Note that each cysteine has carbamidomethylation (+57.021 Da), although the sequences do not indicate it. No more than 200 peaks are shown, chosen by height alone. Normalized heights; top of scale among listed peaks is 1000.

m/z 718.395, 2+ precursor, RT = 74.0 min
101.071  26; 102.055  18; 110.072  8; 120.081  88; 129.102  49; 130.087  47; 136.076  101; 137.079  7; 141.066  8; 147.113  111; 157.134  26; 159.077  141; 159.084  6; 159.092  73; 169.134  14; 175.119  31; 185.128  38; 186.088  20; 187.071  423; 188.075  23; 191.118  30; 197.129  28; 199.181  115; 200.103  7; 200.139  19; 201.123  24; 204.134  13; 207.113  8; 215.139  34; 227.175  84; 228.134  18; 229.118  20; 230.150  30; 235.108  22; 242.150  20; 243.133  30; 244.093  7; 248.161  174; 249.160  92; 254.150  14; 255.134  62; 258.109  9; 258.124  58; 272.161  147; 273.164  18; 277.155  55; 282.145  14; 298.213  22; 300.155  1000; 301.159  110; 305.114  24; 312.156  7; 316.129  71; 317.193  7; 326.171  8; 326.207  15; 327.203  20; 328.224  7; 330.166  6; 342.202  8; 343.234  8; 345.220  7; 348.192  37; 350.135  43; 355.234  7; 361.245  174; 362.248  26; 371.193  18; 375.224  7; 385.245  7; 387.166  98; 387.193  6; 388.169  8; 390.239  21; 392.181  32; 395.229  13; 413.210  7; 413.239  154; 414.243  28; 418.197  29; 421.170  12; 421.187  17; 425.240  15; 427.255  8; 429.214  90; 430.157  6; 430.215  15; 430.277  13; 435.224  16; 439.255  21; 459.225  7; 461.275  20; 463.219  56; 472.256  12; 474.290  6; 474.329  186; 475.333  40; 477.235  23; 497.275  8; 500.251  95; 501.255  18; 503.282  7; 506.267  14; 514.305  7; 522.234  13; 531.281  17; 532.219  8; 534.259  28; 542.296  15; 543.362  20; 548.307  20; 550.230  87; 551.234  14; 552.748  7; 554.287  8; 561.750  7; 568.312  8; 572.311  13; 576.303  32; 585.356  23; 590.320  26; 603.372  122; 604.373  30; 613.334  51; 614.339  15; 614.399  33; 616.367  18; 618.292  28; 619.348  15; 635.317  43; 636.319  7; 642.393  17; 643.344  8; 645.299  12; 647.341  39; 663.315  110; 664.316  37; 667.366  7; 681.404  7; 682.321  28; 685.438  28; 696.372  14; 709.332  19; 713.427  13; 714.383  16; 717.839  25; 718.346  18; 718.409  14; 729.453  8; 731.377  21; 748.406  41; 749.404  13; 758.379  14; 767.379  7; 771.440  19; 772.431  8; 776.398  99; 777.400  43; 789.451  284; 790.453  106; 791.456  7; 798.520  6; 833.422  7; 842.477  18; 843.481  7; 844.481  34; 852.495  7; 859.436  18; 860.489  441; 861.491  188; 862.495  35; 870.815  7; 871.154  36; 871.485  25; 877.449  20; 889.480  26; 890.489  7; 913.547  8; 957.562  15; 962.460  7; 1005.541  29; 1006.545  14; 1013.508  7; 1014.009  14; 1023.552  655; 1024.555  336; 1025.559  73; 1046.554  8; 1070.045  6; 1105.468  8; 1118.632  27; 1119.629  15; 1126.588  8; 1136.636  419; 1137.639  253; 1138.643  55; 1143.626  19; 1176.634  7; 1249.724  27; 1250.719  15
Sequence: DAILYAWELLTK
P(correct): 99%
PTMs: none
Elemental formula: C69H106N14O19
Explained intensity: 78%
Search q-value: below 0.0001
Taxon: Cupriavidus necator
Order not shown by the fragments: D1-A2
Fragment annotation: 300.155 = b3, 1023.552 = y8, 860.489 = y7, 187.071 = b2, 1136.636 = y9, 1024.555 = y8 M+1, 789.451 = y6, 1137.639 = y9 M+1, 861.491 = y7 M+1, 474.329 = y4, 361.245 = y3, 248.161 = y2, 413.239 = b4, 272.161 = a3, 159.077 = a2, 603.372 = y5, 199.181 = internal-IL-CO, 147.113 = y1, 301.159 = b3 M+1, 790.453 = y6 M+1, 136.076 = imm(Y), 387.166 = internal-AWE, 500.251 = internal-AWEL, 249.160 = internal-LY-CO, 429.214 = internal-WEL, 550.230 = internal-YAWE, 227.175 = internal-IL, 159.092 = imm(W), 1025.559 = y8 M+2, 316.129 = internal-WE, 258.124 = internal-AW, 277.155 = internal-LY, 1138.643 = y9 M+2, 129.102 = y1-H2O, 130.087 = y1-NH3, 475.333 = y4 M+1, 647.341 = b6, 185.128 = internal-AI, 348.192 = internal-LYA, 862.495 = y7 M+2, 215.139 = internal-LT, 576.303 = b5, 230.150 = y2-H2O, 243.133 = internal-EL, 604.373 = y5 M+1, 1005.541 = y8-H2O, 414.243 = b4 M+1, 197.129 = internal-LT-H2O, 1249.724 = y10, 1118.632 = y9-H2O, 362.248 = y3 M+1, 157.134 = internal-AI-CO, 585.356 = y5-H2O, 188.075 = b2 M+1, 235.108 = internal-YA, 298.213 = internal-AIL, 390.239 = internal-ILY, 461.275 = internal-AILY, 548.307 = a5, 771.440 = y6-H2O, 501.255 = internal-AWEL M+1, 842.477 = y7-H2O, 273.164 = a3 M+1, 102.055 = imm(E), 421.187 = internal-YAW, 542.296 = internal-WELL, 1250.719 = y10 M+1, 619.348 = a6, 430.215 = internal-WEL M+1, 1119.629 = y9-H2O M+1, 1006.545 = y8-H2O M+1, 551.234 = internal-YAWE M+1, 282.145 = b3-H2O, 395.229 = y6^2, 207.113 = internal-YA-CO, 772.431 = y6-NH3, 388.169 = internal-AWE M+1, 343.234 = y3-H2O, 833.422 = b7, 791.456 = y6 M+2, 385.245 = a4, 137.079 = imm(Y) M+1, 328.224 = internal-LLT, 962.460 = b8, 843.481 = y7-H2O M+1

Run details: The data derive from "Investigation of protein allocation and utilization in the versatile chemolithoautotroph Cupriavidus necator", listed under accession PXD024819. The specimen is from Cupriavidus necator H16. Sample details: strain: H16 (DSM 428); genome: GCA_000009285.2; material: whole cells; setting: chemostat steady state; medium: minimal medium, ammonium limitation (fructose carbon source); dilution rate: 0.20 per hour. Enzyme used for proteolysis: trypsin. Recorded with HCD fragmentation (instrument: Q Exactive HF).